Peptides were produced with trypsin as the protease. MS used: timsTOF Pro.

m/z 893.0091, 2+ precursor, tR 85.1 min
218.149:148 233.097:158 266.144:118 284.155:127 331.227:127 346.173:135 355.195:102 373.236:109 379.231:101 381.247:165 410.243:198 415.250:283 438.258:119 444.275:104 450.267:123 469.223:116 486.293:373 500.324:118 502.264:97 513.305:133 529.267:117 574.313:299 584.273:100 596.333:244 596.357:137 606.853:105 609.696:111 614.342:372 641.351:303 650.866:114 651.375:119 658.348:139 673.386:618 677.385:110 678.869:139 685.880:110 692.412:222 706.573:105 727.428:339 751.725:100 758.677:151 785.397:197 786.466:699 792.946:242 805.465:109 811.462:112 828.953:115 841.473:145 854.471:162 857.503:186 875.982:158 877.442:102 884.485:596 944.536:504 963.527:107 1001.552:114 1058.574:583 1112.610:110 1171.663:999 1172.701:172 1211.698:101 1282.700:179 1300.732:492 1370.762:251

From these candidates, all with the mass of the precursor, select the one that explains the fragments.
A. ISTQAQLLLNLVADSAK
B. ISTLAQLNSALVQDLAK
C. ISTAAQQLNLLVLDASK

Answer: B (ISTLAQLNSALVQDLAK). b and y ions matched: 2 for A, 18 for B and 1 for C.

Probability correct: 99%
Peak annotations:
218.149 y2
284.155 b3-H2O
331.227 y3
415.250 b4
486.293 b5
574.313 y5
596.333 b6-H2O
614.342 b6
641.351 y12-H2O²⁺
673.386 y6
685.880 y13²⁺
727.428 b7
786.466 y7
792.946 y15²⁺
841.473 b8
857.503 y8
884.485 precursor-NH3²⁺
944.536 y9
1058.574 y10
1112.610 b11
1171.663 y11
1211.698 b12
1282.700 y12-NH3
1370.762 y13